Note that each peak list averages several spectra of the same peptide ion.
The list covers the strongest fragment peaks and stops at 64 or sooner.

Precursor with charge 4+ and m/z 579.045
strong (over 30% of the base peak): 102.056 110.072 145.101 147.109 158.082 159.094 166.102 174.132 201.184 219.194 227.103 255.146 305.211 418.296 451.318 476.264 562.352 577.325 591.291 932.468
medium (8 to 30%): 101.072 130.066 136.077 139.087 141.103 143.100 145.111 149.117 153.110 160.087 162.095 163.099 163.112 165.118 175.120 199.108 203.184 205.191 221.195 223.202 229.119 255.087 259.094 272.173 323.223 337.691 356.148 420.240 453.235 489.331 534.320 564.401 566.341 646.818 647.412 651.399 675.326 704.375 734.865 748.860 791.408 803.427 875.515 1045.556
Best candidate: (+304.21)-IAQEDC(+57.02)RN(+0.98)GFLLDGFPR, 0.99
PTMs: an iTRAQ 8-plex tag on the N-terminus, carbamidomethylation on C6 and deamidation on N8 | Elemental formula: C94[13C]7H157N28[15N]O31S | Monoisotopic mass: 2312.1526 Da | Explained intensity: 26% | Protein: Adenylate kinase (adk, P69441) | Residues: 72-88 | Protein's organism: Escherichia coli
Peak assignments: 175.120 -> y1 | 272.173 -> y2 | 476.264 -> y4 | 591.291 -> y5 | 704.375 -> y6 | 418.296 -> b1 | 489.331 -> b2 | 646.818 -> b8(2+) | 675.326 -> b9(2+) | 748.860 -> b10(2+) | 255.146 -> y2-NH3 | 101.072 -> imm Q | 102.056 -> imm E | 305.211 -> tag ion

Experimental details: Taxon: Escherichia coli. Spectra were acquired by HCD fragmentation.